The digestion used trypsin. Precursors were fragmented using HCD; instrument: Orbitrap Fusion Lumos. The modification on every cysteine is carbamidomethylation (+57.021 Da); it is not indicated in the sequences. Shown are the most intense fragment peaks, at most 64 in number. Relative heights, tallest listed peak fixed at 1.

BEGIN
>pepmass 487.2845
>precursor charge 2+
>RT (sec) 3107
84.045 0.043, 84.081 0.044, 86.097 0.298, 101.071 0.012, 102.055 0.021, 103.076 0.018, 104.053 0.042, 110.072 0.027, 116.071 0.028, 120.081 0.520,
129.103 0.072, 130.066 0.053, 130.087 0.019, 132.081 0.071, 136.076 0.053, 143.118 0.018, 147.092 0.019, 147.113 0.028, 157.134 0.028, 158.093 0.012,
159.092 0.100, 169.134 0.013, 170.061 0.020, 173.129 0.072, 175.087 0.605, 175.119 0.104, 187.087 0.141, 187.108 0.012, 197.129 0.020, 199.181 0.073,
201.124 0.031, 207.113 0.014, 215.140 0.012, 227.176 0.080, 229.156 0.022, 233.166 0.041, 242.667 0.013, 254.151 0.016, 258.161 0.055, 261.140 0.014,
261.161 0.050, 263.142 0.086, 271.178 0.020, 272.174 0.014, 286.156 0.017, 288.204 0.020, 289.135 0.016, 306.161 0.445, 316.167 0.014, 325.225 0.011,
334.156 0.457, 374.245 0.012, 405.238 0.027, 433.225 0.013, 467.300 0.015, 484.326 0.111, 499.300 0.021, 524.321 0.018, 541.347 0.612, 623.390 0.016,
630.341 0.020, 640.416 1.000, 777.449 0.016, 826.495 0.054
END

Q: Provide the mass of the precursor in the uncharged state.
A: Computed: 972.554 Da. Method: (m/z − 1.00728) × 2.

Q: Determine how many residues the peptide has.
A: It has 8 residues.

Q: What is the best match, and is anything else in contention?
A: FWVGPVIR
ID confidence: 99%

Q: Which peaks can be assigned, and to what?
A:
| m/z | ion |
|---|---|
| 86.097 | imm. L/I |
| 120.081 | imm. F |
| 158.093 | y1-NH3 |
| 159.092 | imm. W |
| 169.134 | internal PV-CO |
| 175.119 | y1 |
| 197.129 | internal PV |
| 242.667 | y4++ |
| 254.151 | internal VGP |
| 258.161 | internal WV-CO |
| 271.178 | y5++ |
| 286.156 | internal WV |
| 288.204 | y2 |
| 306.161 | a2 |
| 334.156 | b2 |
| 405.238 | y7-NH3++ |
| 433.225 | b3 |
| 467.300 | y4-NH3 |
| 484.326 | y4 |
| 524.321 | y5-NH3 |
| 541.347 | y5 |
| 623.390 | y6-NH3 |
| 640.416 | y6 |
| 826.495 | y7 |